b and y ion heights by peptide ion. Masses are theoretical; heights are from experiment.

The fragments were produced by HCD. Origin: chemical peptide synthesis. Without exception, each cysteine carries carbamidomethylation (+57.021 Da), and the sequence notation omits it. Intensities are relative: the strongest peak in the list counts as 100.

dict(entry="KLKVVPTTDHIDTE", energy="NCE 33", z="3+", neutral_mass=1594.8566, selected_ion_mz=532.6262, msms=[(148.060, 100, "y1"), (242.186, 24, "b2"), (249.108, 53, "y2"), (284.713, 13, "b5^2+"), (333.239, 13, "b6^2+"), (364.135, 5, "y3"), (370.281, 16, "b3"), (383.763, 9, "b7^2+"), (469.350, 27, "b4"), (491.800, 7, "b9^2+"), (514.730, 36, "y9^2+"), (560.330, 24, "b10^2+"), (568.418, 58, "b5"), (614.278, 11, "y5"), (616.872, 7, "b11^2+"), (674.385, 38, "b12^2+"), (724.909, 11, "b13^2+"), (729.305, 5, "y6"), (830.353, 16, "y7"), (931.400, 18, "y8"), (982.593, 5, "b9"), (1028.453, 20, "y9")])

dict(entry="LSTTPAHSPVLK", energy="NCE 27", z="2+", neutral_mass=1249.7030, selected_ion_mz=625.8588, msms=[(147.113, 13, "y1"), (201.123, 13, "b2"), (260.197, 11, "y2"), (302.171, 3, "b3"), (340.708, 2, "y6^2+"), (376.227, 1, "y7^2+"), (403.219, 7, "b4"), (424.753, 44, "y8^2+"), (456.318, 11, "y4"), (475.277, 19, "y9^2+"), (496.264, 1, "b10^2+"), (525.801, 24, "y10^2+"), (543.350, 10, "y5"), (569.317, 30, "y11^2+"), (571.309, 1, "b6"), (680.409, 10, "y6"), (708.367, 4, "b7"), (751.446, 6, "y7"), (795.400, 5, "b8"), (848.499, 100, "y8"), (949.547, 12, "y9"), (991.521, 13, "b10"), (1050.594, 11, "y10"), (1104.605, 11, "b11"), (1137.626, 4, "y11")])

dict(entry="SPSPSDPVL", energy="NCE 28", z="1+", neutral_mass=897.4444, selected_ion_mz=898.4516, msms=[(185.092, 11, "b2"), (231.170, 2, "y2"), (272.124, 11, "b3"), (328.223, 34, "y3"), (369.177, 4, "b4"), (443.250, 8, "y4"), (456.209, 6, "b5"), (571.236, 100, "b6"), (627.335, 68, "y6"), (668.289, 3, "b7"), (714.367, 16, "y7"), (767.357, 34, "b8"), (811.420, 5, "y8")])

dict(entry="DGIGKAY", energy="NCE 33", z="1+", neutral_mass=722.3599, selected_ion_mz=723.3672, msms=[(286.140, 28, "b3"), (343.161, 26, "b4"), (381.213, 30, "y3"), (438.235, 54, "y4"), (471.256, 22, "b5"), (542.293, 100, "b6"), (608.340, 20, "y6")])

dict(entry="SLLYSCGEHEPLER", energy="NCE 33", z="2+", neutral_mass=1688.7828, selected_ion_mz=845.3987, msms=[(175.119, 26, "y1"), (201.123, 100, "b2"), (304.162, 6, "y2"), (314.207, 63, "b3"), (417.246, 3, "y3"), (477.271, 5, "b4"), (483.736, 4, "y8^2+"), (514.298, 96, "y4"), (563.751, 20, "y9^2+"), (607.267, 42, "y10^2+"), (643.341, 24, "y5"), (688.799, 46, "y11^2+"), (745.341, 36, "y12^2+"), (780.400, 35, "y6"), (801.883, 3, "y13^2+"), (909.442, 8, "y7"), (910.398, 3, "b8"), (966.464, 33, "y8"), (1047.456, 7, "b9"), (1126.495, 27, "y9"), (1176.499, 11, "b10"), (1213.527, 62, "y10"), (1376.590, 36, "y11"), (1489.674, 9, "y12"), (1515.678, 1, "b13")])

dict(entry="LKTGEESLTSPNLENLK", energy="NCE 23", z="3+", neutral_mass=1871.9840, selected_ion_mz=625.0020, msms=[(147.113, 3, "y1"), (242.186, 8, "b2"), (260.197, 1, "y2"), (343.234, 1, "b3"), (373.190, 2, "b7^2+"), (374.240, 4, "y3"), (414.235, 100, "y7^2+"), (429.732, 3, "b8^2+"), (457.751, 32, "y8^2+"), (480.256, 12, "b9^2+"), (503.282, 8, "y4"), (508.275, 6, "y9^2+"), (523.772, 7, "b10^2+"), (529.298, 2, "b5"), (564.817, 1, "y10^2+"), (616.366, 7, "y5"), (629.320, 2, "b12^2+"), (658.341, 3, "b6"), (730.409, 9, "y6"), (745.373, 11, "b7"), (807.404, 3, "b15^2+"), (816.410, 2, "y15^2+"), (827.462, 57, "y7"), (858.457, 13, "b8"), (914.494, 19, "y8"), (959.504, 9, "b9"), (1015.542, 14, "y9"), (1046.536, 13, "b10")])

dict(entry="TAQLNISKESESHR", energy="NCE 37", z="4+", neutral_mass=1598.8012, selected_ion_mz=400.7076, msms=[(156.593, 10, "y2^2+"), (173.092, 30, "b2"), (175.119, 82, "y1"), (301.151, 9, "b3"), (308.146, 3, "y5^2+"), (312.178, 21, "y2"), (358.184, 2, "y9^3+"), (399.210, 51, "y3"), (436.715, 21, "y7^2+"), (480.231, 26, "y8^2+"), (528.253, 21, "y4"), (536.773, 6, "y9^2+"), (593.794, 6, "y10^2+"), (615.284, 93, "y5"), (744.327, 100, "y6"), (872.422, 21, "y7"), (959.454, 49, "y8"), (1072.538, 5, "y9"), (1186.581, 2, "y10")])

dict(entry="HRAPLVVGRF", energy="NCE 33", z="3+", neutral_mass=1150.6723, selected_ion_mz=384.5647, msms=[(147.587, 11, "b2^2+"), (166.086, 13, "y1"), (183.106, 21, "b3^2+"), (231.632, 42, "b4^2+"), (239.642, 2, "y4^2+"), (288.174, 29, "b5^2+"), (294.167, 16, "b2"), (322.187, 3, "y2"), (337.708, 4, "b6^2+"), (365.204, 34, "b3"), (379.209, 47, "y3"), (462.257, 4, "b4"), (478.277, 100, "y4"), (507.814, 7, "y9^2+"), (575.341, 60, "b5"), (577.346, 59, "y5"), (674.410, 13, "b6"), (690.430, 11, "y6"), (787.482, 2, "y7")])

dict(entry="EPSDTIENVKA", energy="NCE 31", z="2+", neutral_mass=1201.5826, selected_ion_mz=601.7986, msms=[(218.150, 100, "y2"), (317.218, 24, "y3"), (431.261, 44, "y4"), (537.277, 19, "y10^2+"), (560.304, 92, "y5"), (643.293, 10, "b6"), (673.388, 66, "y6"), (774.436, 63, "y7"), (889.463, 28, "y8"), (976.495, 57, "y9")])

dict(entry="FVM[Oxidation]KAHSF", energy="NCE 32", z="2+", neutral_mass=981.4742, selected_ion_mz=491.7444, msms=[(166.086, 42, "y1"), (247.144, 52, "b2"), (253.118, 61, "y2"), (368.676, 29, "y6^2+"), (390.177, 56, "y3"), (394.180, 21, "b3"), (409.205, 25, "b7^2+"), (418.210, 64, "y7^2+"), (461.214, 20, "y4"), (589.309, 48, "y5"), (736.345, 100, "y6"), (835.413, 18, "y7")])

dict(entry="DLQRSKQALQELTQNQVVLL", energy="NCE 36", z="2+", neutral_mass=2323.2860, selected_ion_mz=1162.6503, msms=[(132.102, 3, "y1"), (229.118, 22, "b2"), (245.186, 46, "y2"), (357.177, 14, "b3"), (513.278, 92, "b4"), (584.825, 8, "b10^2+"), (600.310, 54, "b5"), (649.347, 32, "b11^2+"), (705.889, 24, "b12^2+"), (728.405, 92, "b6"), (756.412, 41, "b13^2+"), (820.442, 46, "b14^2+"), (856.464, 81, "b7"), (877.463, 84, "b15^2+"), (927.501, 95, "b8"), (941.492, 81, "b16^2+"), (991.027, 22, "b17^2+"), (1040.585, 100, "b9"), (1168.643, 51, "b10"), (1297.686, 43, "b11"), (1410.770, 22, "b12")])

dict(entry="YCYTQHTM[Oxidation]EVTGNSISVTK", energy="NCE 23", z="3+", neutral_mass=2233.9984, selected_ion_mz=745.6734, msms=[(248.160, 5, "y2"), (324.101, 43, "b2"), (434.261, 3, "y4"), (453.748, 5, "y9^2+"), (487.165, 5, "b3"), (547.345, 2, "y5"), (551.210, 3, "b8^2+"), (588.212, 2, "b4"), (615.731, 18, "b9^2+"), (634.377, 3, "y6"), (641.321, 2, "y12^2+"), (665.266, 20, "b10^2+"), (691.845, 3, "y13^2+"), (715.789, 11, "b11^2+"), (744.300, 2, "b12^2+"), (748.420, 5, "y7"), (760.375, 8, "y14^2+"), (805.441, 18, "y8"), (824.404, 5, "y15^2+"), (844.838, 2, "b14^2+"), (874.928, 23, "y16^2+"), (906.489, 34, "y9"), (956.459, 100, "y17^2+"), (1005.557, 3, "y10"), (1036.475, 13, "y18^2+"), (1134.600, 2, "y11"), (1230.455, 2, "b9")])